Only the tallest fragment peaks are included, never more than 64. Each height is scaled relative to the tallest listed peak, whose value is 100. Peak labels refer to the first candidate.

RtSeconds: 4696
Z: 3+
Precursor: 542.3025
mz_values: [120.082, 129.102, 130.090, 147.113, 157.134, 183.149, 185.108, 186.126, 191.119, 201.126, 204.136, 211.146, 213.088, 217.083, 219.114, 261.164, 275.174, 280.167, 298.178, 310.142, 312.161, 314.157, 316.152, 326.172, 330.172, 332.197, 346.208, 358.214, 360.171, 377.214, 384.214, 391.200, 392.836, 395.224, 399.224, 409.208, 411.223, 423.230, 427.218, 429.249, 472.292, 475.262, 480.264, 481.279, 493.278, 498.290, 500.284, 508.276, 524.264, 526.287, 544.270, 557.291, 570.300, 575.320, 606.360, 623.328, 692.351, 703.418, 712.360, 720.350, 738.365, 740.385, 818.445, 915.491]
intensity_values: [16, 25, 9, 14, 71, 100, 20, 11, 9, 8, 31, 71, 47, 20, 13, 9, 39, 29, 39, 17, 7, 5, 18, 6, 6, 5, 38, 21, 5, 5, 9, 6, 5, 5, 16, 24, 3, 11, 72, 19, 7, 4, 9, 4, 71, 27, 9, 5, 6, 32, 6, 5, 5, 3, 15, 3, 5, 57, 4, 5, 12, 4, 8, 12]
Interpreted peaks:
internal-PLSE	427.218
a2	157.134
y5	493.278
y7	703.418
y3	275.174
internal-PLS	298.178
y4	346.208
internal-PLSEV	526.287
y2	204.136
internal-PLS-H2O	280.167
y1-H2O	129.102
internal-VPDP	409.208
internal-PIF	358.214
internal-PIFA	429.249
internal-SEV	316.152
internal-PDP	310.142
immonium F	120.082
y6	606.360
y1	147.113
y9	915.491
y2-H2O	186.126
y8	818.445
internal-EVP	326.172
internal-IFA	332.197
Likeliest peptide: AIPLSEVPDPIFAAGK [0.99]
Chemical formula: C76H121N17O22
Theoretical neutral mass: 1623.8872 Da
Share of listed intensity explained: 57%
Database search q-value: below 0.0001

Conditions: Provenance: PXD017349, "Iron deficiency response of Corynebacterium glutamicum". Taxon: Corynebacterium glutamicum ATCC 13032. Sample conditions: strain: ATCC 13032; genotype: wild type; material: cells; medium: glucose minimal medium; time: late exponential phase; treatment: regular iron; dose: 36 µM iron. Enzyme used for proteolysis: trypsin. Acquired on TripleTOF 6600.